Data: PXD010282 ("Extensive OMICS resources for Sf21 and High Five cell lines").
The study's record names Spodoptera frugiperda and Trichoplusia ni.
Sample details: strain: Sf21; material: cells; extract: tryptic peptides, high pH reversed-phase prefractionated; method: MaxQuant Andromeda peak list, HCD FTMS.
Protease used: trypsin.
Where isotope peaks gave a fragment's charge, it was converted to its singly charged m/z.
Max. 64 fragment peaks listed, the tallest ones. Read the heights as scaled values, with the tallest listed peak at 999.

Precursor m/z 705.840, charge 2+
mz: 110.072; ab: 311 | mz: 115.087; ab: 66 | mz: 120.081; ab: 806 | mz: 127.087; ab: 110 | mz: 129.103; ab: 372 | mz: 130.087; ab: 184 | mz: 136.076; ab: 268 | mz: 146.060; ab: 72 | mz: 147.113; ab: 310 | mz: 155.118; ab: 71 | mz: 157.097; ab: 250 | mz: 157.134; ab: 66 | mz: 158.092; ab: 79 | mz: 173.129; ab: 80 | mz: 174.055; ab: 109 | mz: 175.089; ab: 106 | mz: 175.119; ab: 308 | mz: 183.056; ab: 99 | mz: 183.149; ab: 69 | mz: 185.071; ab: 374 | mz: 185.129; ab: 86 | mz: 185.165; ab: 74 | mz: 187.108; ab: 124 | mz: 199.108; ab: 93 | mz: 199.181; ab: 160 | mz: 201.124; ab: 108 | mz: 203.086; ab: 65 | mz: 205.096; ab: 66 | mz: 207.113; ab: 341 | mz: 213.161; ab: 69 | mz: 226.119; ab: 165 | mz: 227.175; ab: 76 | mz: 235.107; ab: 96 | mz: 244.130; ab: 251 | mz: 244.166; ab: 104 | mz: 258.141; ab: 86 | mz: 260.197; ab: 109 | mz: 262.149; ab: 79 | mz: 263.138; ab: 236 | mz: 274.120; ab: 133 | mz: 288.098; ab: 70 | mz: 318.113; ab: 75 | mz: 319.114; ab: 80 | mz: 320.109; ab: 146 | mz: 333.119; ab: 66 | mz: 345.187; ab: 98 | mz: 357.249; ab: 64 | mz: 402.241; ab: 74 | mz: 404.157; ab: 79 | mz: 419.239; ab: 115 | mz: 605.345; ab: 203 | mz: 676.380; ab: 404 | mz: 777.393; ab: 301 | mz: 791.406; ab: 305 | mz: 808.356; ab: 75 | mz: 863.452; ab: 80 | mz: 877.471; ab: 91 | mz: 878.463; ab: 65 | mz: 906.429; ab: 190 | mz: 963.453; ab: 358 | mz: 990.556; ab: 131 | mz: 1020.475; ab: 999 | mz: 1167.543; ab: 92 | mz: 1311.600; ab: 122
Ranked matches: {"VGSFGGDDASVRPF": "90%"}
Calculated mass: 1409.6575 Da; Cleavages seen: 11 of 13; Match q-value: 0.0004; Neutral mass: 1409.665 Da; Order not shown by the fragments: S10-V11, P13-F14
Peak labels: y2 = 263.138; y3 = 419.239; y5 = 605.345; y6 = 676.380; y7 = 791.406; y8 = 906.429; y9 = 963.453; y10 = 1020.475; y11 = 1167.543; y13 = 1311.600; b2 = 157.097; b3 = 244.130; b3-H2O = 226.119; a2 = 129.103; int. SV = 187.108; int. FG = 205.096; int. SF-CO = 207.113; int. SF = 235.107; imm. F = 120.081